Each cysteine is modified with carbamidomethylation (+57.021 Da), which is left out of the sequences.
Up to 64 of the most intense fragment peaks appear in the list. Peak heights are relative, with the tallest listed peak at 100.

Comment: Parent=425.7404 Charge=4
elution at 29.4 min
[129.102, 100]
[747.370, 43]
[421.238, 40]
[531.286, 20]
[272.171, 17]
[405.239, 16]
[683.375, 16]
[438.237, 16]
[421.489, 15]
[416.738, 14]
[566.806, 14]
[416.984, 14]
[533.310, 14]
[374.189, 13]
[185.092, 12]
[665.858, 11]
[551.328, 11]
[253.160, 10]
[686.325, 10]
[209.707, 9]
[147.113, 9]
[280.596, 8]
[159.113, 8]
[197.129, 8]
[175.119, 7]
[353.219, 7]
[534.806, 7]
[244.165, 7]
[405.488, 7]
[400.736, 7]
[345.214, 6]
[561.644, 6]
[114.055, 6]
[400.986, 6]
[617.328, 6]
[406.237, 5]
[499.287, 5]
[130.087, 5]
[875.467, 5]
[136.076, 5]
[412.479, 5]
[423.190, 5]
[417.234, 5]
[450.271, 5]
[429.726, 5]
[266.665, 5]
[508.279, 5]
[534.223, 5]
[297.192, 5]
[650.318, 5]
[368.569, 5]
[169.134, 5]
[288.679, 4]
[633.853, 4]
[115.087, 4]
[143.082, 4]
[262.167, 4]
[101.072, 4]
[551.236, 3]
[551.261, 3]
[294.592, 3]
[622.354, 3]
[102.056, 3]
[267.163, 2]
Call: QLKPTASVKPVQM(+15.99)EK
Est. probability: 99%
Other possibilities: none in contention
Chemical formula: C74H130N20O23S | Mass error: -0.8 ppm | Explained intensity: 58% | Bond coverage: 9 of 14 | Protein: G2/mitotic-specific cyclin-B2 (CCNB2, O95067) | Location: 71-85 | Protein's organism: Homo sapiens | Observed mass: 1698.932 Da | Stretches of unproven order: Q1-K3, S7-V8, V11-Q12, M13-E14
Fragment annotation: 101.072 is a1, 102.056 is immonium E, 129.102 is y1-H2O, 130.087 is y1-NH3, 147.113 is y1, 353.219 is b3-NH3, 374.189 is y6++, 406.237 is y7-CH4SO++, 421.238 is precursor-H2O++++, 421.489 is precursor-NH3++++, 423.190 is y3, 429.726 is y7-NH3++, 438.237 is y7++, 450.271 is b4-NH3, 499.287 is y9-CH4SO++, 531.286 is y9++, 534.223 is y4-NH3, 534.806 is y10-CH4SO++, 566.806 is y10++, 617.328 is y11++, 622.354 is b6-NH3, 633.853 is y12-CH4SO++, 650.318 is y5, 665.858 is y12++, 683.375 is y6-CH4SO, 747.370 is y6, 875.467 is y7

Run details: Organism of origin: Homo sapiens. The sample: material: cultured breast cancer cells. The peptides come from proteins digested with trypsin. Fragmentation mode: HCD.